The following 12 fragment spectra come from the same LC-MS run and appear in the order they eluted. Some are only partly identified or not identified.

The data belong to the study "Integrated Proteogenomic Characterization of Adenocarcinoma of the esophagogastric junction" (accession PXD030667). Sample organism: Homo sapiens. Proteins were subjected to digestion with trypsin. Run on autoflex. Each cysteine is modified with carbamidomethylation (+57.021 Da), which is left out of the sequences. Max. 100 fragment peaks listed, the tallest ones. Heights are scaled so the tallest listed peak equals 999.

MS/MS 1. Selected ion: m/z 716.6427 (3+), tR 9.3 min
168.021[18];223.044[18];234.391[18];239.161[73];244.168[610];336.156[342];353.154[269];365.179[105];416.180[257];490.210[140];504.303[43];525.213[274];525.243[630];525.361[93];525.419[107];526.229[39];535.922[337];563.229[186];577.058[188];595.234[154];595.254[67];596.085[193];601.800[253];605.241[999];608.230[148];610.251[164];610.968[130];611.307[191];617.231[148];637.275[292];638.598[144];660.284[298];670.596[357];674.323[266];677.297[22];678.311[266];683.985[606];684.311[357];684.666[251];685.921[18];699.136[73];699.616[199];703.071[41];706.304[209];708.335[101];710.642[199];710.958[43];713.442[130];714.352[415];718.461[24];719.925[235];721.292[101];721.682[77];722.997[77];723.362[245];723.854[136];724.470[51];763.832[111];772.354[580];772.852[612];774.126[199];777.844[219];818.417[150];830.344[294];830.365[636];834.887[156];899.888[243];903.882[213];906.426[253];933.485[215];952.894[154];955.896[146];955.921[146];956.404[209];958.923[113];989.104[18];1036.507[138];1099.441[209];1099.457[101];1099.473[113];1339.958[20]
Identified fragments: 244.17 is y2 | 353.15 is b3 | 490.21 is b4 | 525.24 is y9^2 | 595.25 is y5 | 605.24 is b5 | 637.28 is y17^3 | 683.99 is prec-H3PO4^3 | 710.64 is prec-H2O^3 | 710.96 is prec-NH3^3 | 723.36 is y14-H3PO4^2 | 763.83 is y14-NH3^2 | 772.35 is y14^2 | 772.85 is y14^2+i | 830.34 is b7 | 903.88 is b17-H3PO4^2 | 906.43 is y17-H3PO4^2 | 952.89 is b17^2 | 1099.46 is b10
Proposed peptide: THNHDPQPGDPNSRPSS[+79.9663]PK
Confidence: 30%

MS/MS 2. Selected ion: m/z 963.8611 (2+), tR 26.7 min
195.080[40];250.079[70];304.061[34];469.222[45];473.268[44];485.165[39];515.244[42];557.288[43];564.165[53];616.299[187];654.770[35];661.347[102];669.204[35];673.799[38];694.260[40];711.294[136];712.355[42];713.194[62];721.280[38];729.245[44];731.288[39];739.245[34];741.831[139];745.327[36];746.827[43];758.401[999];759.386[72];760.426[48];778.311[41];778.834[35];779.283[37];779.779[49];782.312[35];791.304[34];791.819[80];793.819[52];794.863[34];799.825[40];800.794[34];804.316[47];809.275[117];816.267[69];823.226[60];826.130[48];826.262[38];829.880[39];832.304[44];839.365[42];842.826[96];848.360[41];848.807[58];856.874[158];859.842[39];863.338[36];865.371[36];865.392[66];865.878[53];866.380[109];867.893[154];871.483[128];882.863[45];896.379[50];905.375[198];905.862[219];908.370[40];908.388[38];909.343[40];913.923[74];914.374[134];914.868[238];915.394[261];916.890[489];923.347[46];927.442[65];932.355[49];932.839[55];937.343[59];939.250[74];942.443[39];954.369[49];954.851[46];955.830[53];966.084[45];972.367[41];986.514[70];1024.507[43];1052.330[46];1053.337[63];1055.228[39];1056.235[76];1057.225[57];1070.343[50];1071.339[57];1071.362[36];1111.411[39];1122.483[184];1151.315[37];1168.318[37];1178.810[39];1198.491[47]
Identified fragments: 473.27 is y4 | 515.24 is internal PSTTQ | 557.29 is y5-NH3 | 661.35 is y6 | 713.19 is b6-H3PO4 | 758.40 is y7 | 799.83 is y14-H3PO4^2 | 848.81 is y14^2 | 871.48 is y8 | 914.37 is prec-H3PO4^2 | 914.87 is prec-H3PO4^2+i | 954.85 is prec-NH3^2 | 986.51 is y9 | 1055.23 is b8 | 1056.24 is b8+i | 1070.34 is b9-H3PO4 | 1071.34 is b9-H3PO4+i | 1168.32 is b9
Proposed peptide: TQSS[+79.9663]S[+79.9663]CEDLPSTTQPK with an M+1 precursor
Confidence: 30%
Runners-up: TQS[+79.9663]S[+79.9663]SCEDLPSTTQPK with an M+1 precursor, 10%; T[+79.9663]QSSS[+79.9663]CEDLPSTTQPK with an M+1 precursor, 10%; TQS[+79.9663]SS[+79.9663]CEDLPSTTQPK with an M+1 precursor, 5%

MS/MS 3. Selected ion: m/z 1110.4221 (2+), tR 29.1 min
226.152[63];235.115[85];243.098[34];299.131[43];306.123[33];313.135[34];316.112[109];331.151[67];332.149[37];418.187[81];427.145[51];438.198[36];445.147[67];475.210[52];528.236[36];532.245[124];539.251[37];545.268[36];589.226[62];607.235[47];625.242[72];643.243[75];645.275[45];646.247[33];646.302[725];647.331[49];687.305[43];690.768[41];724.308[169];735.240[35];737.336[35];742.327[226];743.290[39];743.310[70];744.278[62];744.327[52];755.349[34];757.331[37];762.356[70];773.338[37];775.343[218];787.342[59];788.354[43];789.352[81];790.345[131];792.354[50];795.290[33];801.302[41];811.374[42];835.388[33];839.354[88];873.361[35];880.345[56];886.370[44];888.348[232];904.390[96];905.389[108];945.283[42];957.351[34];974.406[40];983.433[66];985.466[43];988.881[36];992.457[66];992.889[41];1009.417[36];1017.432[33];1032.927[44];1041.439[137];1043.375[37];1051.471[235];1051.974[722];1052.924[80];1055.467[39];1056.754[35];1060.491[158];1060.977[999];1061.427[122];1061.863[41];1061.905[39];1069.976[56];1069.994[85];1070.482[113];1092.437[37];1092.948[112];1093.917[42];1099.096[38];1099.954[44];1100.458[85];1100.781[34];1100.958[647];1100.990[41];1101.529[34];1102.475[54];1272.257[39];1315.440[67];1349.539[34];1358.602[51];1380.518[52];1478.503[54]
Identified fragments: 316.11 is b3 | 427.15 is b4-H2O | 625.24 is b6-H2O | 646.30 is y6 | 690.77 is y12-H3PO4^2 | 724.31 is b7-H2O | 742.33 is b7 | 757.33 is y7-H2O | 775.34 is y7 | 839.35 is y15-H3PO4^2 | 886.37 is y8-H2O | 888.35 is y15^2 | 904.39 is y8 | 905.39 is b8 | 974.41 is b9-H3PO4 | 1061.43 is prec-H3PO4^2 | 1315.44 is y11 | 1380.52 is y12-H3PO4 | 1478.50 is y12
Proposed peptide: EGEEPTVYS[+79.9663]DEEEPKDESA
Confidence: 90%
Protein match: Membrane-associated progesterone receptor component 1 (PGRMC1, O00264) | Order not fixed by the main ion series: E1-E3, P5-V7, S9-E11, P14-A19

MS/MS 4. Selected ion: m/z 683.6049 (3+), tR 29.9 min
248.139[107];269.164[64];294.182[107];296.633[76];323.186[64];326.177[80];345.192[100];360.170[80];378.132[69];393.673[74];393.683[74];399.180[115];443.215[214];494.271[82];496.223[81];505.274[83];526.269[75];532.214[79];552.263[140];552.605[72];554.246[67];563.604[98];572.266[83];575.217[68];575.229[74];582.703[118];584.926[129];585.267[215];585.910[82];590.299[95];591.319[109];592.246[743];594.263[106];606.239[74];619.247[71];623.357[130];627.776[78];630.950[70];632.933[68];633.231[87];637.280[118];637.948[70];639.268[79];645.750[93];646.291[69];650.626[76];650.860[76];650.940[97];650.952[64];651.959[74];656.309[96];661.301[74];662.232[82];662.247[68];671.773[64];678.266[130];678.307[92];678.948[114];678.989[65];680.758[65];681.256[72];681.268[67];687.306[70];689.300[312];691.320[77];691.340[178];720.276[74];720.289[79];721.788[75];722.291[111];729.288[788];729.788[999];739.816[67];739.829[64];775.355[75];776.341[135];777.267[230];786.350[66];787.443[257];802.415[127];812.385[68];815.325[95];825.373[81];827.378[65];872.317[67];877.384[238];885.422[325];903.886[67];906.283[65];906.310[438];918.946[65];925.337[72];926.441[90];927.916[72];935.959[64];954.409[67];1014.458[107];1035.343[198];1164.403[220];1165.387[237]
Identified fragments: 269.16 is b3-H3PO4 | 294.18 is internal PPV | 296.63 is b5^2 | 378.13 is y3-H2O | 393.68 is b7^2 | 443.22 is b8^2 | 494.27 is b5-H3PO4 | 552.26 is internal PPVEE | 572.27 is b10^2 | 575.22 is b5-NH3 | 582.70 is y9^2 | 591.32 is b6-H3PO4 | 592.25 is b5 | 627.78 is b11-H2O^2 | 650.95 is prec-H3PO4^3 | 662.25 is y5 | 680.76 is y11^2 | 681.26 is y11^2+i | 689.30 is b6 | 720.29 is y12-H2O^2 | 729.29 is y12^2 | 729.79 is y12^2+i | 777.27 is y6 | 786.35 is b7 | 787.44 is b8-H3PO4 | 885.42 is b8 | 906.31 is y7 | 925.34 is y15^2 | 1014.46 is b9 | 1035.34 is y8 | 1164.40 is y9
Proposed peptide: AKS[+79.9663]PQPPVEEEDEHFDD
Confidence: 99%
Protein match: Heterogeneous nuclear ribonucleoprotein U (HNRNPU, Q00839) | Order not fixed by the main ion series: A1-K2, S3-Q5, E13-D17

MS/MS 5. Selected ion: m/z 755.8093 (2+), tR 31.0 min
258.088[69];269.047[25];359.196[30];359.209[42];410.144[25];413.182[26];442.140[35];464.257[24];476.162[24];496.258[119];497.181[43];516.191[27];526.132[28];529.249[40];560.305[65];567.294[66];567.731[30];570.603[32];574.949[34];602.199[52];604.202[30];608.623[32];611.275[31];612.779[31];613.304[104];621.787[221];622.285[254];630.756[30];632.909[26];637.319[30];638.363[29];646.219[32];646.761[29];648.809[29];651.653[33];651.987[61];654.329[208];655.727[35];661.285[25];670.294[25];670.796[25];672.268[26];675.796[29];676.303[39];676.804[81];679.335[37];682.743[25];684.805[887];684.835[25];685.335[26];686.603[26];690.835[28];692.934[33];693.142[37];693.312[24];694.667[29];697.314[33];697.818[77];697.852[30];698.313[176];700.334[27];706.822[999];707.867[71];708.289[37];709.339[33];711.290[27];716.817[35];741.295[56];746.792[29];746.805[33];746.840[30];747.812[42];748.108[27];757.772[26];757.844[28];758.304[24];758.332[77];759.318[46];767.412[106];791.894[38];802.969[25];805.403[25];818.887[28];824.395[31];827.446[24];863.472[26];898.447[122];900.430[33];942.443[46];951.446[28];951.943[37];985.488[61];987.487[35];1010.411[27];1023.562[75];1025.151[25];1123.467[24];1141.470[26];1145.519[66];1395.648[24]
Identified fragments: 359.21 is y3 | 476.16 is internal PCSM | 496.26 is y4 | 526.13 is b4 | 567.29 is y5 | 612.78 is y11-H2O^2 | 621.79 is y11^2 | 622.29 is y11^2+i | 654.33 is y6 | 706.82 is prec-H3PO4^2 | 746.81 is prec-H2O^2 | 759.32 is b7-H3PO4 | 767.41 is y7 | 898.45 is y8 | 985.49 is y9 | 1141.47 is b11-H3PO4 | 1145.52 is y10
Proposed peptide: TS[+79.9663]PCSMISAHSPR
Confidence: 70%
Runners-up: T[+79.9663]SPCSMISAHSPR, 25%
Protein match: Rho GTPase-activating protein 30 (ARHGAP30, Q7Z6I6)

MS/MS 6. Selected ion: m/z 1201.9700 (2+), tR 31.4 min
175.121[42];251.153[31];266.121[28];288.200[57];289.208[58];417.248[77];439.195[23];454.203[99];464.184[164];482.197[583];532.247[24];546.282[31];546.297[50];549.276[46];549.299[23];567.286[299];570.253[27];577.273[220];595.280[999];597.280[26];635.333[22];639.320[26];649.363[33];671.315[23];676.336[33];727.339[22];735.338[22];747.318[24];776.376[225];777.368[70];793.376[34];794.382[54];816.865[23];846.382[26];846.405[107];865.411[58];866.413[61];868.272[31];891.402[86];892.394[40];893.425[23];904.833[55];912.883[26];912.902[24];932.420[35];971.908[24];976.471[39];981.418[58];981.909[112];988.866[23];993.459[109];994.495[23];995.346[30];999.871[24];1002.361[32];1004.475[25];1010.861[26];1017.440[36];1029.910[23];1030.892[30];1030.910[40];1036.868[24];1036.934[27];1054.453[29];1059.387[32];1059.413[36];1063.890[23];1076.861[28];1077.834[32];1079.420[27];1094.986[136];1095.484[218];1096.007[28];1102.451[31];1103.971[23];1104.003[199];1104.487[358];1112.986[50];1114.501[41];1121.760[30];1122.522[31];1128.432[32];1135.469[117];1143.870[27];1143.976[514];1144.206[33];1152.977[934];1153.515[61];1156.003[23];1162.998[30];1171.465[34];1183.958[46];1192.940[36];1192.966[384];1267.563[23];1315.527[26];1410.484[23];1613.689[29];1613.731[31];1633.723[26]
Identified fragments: 175.12 is y1 | 288.20 is y2 | 417.25 is y3 | 454.20 is a4 | 464.18 is b4-H2O | 482.20 is b4 | 546.28 is y4 | 567.29 is a5 | 577.27 is b5-H2O | 595.28 is b5 | 776.38 is y6 | 793.38 is b7 | 846.41 is b8-H2O | 891.40 is y7 | 904.83 is y16^2 | 993.46 is b9 | 1017.44 is y9-H3PO4 | 1029.91 is y18^2 | 1104.49 is b11-NH3 | 1128.43 is y20-H2O^2 | 1152.98 is prec-H3PO4^2 | 1192.97 is prec-H2O^2 | 1410.48 is y12
Proposed peptide: ESQHIPTAEGAS[+79.9663]GS[+79.9663]N[+0.9840]TEEEIR
Confidence: 90%
Protein match: KN motif and ankyrin repeat domain-containing protein 2 (KANK2, Q63ZY3) | Order not fixed by the main ion series: E1-Q3, P6-T7, A8-E9, G10-S14, T16-E17

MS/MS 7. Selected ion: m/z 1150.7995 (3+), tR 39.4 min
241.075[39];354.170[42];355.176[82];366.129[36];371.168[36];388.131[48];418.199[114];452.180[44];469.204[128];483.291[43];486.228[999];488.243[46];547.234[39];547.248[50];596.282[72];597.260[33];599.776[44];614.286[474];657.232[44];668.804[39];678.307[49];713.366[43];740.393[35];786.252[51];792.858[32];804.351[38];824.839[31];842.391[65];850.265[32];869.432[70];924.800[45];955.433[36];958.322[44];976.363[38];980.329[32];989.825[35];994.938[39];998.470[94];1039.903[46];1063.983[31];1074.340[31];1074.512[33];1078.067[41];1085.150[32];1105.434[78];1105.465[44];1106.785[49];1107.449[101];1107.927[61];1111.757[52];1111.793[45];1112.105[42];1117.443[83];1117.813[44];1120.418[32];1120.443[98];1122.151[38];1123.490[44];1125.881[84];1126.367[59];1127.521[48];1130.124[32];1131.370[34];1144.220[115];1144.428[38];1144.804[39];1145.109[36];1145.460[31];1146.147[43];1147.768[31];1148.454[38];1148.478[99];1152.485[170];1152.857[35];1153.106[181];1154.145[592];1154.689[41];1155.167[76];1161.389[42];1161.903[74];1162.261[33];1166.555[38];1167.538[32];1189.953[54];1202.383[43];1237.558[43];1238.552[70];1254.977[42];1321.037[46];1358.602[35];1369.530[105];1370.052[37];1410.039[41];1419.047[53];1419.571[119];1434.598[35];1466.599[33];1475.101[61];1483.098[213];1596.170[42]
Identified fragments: 366.13 is internal SYD | 371.17 is y3-H2O | 469.20 is y4-NH3 | 486.23 is y4 | 597.26 is y5-NH3 | 614.29 is y5 | 678.31 is b6 | 713.37 is y6 | 842.39 is y7 | 1039.90 is b18^2 | 1144.80 is prec-H2O^3 | 1145.11 is prec-NH3^3 | 1189.95 is b21^2 | 1237.56 is b11 | 1369.53 is b24^2 | 1370.05 is b25-H3PO4^2 | 1410.04 is b25-H2O^2 | 1419.05 is b25^2 | 1483.10 is b26^2
Proposed peptide: YGTELNQGDMKPPSYDS[+79.9663]DEGNETEVQPQQN
Confidence: 35%
Runners-up: YGTELNQGDMKPPSY[+79.9663]DSDEGNETEVQPQQN, 30%; YGTELNQGDMKPPS[+79.9663]YDSDEGNETEVQPQQN, 25%
Protein match: Striatin (STRN, O43815)

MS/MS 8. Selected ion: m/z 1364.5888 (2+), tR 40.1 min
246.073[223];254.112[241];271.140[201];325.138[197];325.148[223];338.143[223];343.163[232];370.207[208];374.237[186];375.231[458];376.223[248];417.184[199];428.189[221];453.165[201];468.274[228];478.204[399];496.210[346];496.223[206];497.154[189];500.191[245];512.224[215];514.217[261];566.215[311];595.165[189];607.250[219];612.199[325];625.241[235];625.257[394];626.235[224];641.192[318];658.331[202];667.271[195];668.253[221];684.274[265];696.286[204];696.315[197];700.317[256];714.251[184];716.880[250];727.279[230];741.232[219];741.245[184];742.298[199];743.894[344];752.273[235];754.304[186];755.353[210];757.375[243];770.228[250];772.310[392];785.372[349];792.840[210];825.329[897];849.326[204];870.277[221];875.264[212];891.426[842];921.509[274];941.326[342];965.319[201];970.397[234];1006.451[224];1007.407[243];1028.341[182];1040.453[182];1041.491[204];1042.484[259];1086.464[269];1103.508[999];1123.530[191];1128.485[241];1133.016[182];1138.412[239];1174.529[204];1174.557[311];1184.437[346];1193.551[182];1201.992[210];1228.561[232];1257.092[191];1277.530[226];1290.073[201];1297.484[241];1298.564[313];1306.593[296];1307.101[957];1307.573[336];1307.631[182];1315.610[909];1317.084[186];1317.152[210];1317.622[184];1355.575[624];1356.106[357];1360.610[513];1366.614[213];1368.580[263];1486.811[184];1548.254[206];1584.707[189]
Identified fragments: 375.23 is y3 | 514.22 is b6-H3PO4 | 595.17 is b6-NH3 | 612.20 is b6 | 741.25 is b7 | 772.31 is b8-H3PO4 | 870.28 is b8 | 891.43 is y7 | 941.33 is b9 | 1006.45 is y8 | 1028.34 is b10 | 1086.46 is b12-H3PO4 | 1103.51 is y9 | 1128.49 is b23-H3PO4^2 | 1174.56 is y10 | 1184.44 is b12 | 1193.55 is y23-NH3^2 | 1228.56 is b25-H3PO4^2 | 1277.53 is b25^2 | 1315.61 is prec-H3PO4^2 | 1355.58 is prec-H2O^2 | 1360.61 is y12 | 1368.58 is b14
Proposed peptide: T[+79.9663]GSSAQEEASGVALGEAPDHSYESLR
Confidence: 65%
Runners-up: TGSS[+79.9663]AQEEASGVALGEAPDHSYESLR, 15%; TGS[+79.9663]SAQEEASGVALGEAPDHSYESLR, 15%
Protein match: Delta(3,5)-Delta(2,4)-dienoyl-CoA isomerase, mitochondrial (ECH1, Q13011)

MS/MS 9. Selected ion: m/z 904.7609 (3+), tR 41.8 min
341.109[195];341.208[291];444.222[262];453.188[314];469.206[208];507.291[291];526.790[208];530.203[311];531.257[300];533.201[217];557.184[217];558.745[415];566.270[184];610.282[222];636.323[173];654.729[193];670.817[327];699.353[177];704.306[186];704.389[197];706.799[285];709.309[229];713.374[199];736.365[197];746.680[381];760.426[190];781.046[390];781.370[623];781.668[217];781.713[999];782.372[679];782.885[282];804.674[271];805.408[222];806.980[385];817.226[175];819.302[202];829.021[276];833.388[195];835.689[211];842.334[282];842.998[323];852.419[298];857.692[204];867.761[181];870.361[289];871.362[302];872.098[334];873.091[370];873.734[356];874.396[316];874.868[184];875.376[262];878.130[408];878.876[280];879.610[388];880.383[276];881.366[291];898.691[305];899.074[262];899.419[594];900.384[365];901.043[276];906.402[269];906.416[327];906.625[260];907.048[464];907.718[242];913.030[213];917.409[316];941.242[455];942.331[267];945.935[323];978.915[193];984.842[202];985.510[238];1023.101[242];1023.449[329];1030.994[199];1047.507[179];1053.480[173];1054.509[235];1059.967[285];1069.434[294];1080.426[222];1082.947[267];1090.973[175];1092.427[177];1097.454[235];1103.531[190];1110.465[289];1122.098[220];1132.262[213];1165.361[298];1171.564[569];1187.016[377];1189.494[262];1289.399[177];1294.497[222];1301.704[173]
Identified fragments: 507.29 is y5-H3PO4 | 566.27 is b5 | 706.80 is y13^2 | 781.05 is y22^3 | 805.41 is b15^2 | 833.39 is y15^2 | 872.10 is prec-H3PO4^3 | 874.40 is y16-NH3^2 | 900.38 is y8-NH3 | 917.41 is y8 | 1054.51 is b20^2
Proposed peptide: WGQPPSPTPVPRPPDADPNTPS[+79.9663]PKP
Confidence: 65%

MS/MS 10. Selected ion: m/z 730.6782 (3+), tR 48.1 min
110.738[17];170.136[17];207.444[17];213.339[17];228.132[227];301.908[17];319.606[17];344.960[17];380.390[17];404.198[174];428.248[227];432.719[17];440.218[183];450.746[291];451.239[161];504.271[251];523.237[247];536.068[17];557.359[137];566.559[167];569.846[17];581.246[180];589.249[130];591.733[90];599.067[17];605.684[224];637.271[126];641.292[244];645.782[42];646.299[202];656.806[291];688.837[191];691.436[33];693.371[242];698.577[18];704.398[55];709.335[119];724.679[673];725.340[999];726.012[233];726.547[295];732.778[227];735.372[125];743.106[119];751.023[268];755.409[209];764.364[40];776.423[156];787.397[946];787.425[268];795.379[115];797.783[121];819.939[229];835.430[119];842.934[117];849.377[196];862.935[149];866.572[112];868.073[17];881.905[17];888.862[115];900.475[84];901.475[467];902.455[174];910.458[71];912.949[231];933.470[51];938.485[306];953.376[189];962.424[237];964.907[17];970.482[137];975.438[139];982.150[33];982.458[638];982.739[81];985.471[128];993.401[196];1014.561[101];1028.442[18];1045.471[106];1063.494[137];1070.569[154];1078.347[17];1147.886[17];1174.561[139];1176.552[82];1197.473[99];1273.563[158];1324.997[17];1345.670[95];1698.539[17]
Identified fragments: nothing assigned
Proposed peptide: unknown

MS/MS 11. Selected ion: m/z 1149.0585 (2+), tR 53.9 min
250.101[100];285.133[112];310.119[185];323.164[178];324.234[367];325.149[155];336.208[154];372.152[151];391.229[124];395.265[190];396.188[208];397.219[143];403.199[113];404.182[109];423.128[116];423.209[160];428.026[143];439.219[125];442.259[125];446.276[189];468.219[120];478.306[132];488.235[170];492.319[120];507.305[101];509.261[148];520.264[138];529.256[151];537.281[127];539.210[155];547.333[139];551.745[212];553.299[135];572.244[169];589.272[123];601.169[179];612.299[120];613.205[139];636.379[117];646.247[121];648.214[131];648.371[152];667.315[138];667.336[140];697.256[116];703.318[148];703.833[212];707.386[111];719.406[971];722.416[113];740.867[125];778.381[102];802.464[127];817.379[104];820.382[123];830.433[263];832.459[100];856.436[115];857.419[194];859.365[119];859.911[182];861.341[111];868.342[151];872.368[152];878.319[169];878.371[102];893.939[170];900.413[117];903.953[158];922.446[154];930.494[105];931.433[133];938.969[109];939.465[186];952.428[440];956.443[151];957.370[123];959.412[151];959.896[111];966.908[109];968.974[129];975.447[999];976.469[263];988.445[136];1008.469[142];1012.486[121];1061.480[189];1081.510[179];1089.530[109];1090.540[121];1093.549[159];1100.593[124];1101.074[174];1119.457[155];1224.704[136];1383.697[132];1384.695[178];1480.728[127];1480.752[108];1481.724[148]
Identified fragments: 324.23 is b3 | 395.27 is b4 | 423.13 is internal PSGT[+79.9663] | 492.32 is b5 | 537.28 is y5 | 636.38 is b7 | 719.41 is b8-H3PO4 | 740.87 is y14^2 | 817.38 is b8 | 975.45 is y9 | 1090.54 is b11-H2O | 1224.70 is b13-H3PO4 | 1383.70 is y13 | 1384.70 is y13+i | 1480.75 is y14
Proposed peptide: PILAPSGT[+79.9663]PPPTIPPDETFGGR
Confidence: 80%
Runners-up: PILAPS[+79.9663]GTPPPTIPPDETFGGR, 5%
Protein match: Proline-, glutamic acid- and leucine-rich protein 1 (PELP1, Q8IZL8)

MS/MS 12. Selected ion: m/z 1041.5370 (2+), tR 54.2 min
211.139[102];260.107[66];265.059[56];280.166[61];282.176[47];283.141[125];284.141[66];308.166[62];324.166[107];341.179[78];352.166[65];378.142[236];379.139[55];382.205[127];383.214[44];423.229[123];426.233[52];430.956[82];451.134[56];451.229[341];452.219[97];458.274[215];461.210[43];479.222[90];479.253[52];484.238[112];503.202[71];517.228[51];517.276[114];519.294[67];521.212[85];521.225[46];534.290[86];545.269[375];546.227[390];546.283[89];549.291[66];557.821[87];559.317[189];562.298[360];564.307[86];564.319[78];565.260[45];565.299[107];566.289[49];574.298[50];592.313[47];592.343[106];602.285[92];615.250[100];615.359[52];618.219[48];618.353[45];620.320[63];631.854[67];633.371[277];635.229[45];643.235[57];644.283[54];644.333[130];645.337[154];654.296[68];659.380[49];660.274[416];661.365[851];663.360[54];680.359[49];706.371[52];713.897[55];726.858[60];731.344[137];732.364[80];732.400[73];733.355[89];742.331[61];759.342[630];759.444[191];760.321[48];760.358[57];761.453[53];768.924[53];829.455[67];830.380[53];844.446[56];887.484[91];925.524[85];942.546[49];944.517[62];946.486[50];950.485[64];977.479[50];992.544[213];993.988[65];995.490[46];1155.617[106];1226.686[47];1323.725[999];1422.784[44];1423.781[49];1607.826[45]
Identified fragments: 265.06 is internal S[+79.9663]P | 280.17 is b3-H3PO4 | 283.14 is internal PAN | 378.14 is b3 | 382.21 is internal PANV | 458.27 is y4 | 484.24 is internal PGETV | 546.23 is b5 | 559.32 is y5 | 562.30 is b6-H3PO4 | 565.30 is internal PALPGE | 660.27 is b6 | 661.37 is b7-H3PO4 | 731.34 is a7 | 742.33 is b7-NH3 | 759.34 is b7 | 759.44 is y7 | 768.92 is y15^2 | 829.46 is b9-H3PO4 | 844.45 is y17-NH3^2 | 887.48 is y18-H3PO4^2 | 942.55 is b10-H3PO4 | 992.54 is prec-H3PO4^2 | 1155.62 is y11 | 1226.69 is y12 | 1323.73 is y13 | 1422.78 is y14 | 1423.78 is y14+i
Proposed peptide: PLS[+79.9663]PANVPALPGETVTSPVR
Confidence: 99%
Protein match: MICAL-like protein 2 (MICALL2, Q8IY33) | Order not fixed by the main ion series: P1-S3, P4-A5, L10-E13, T14-V15, S17-R20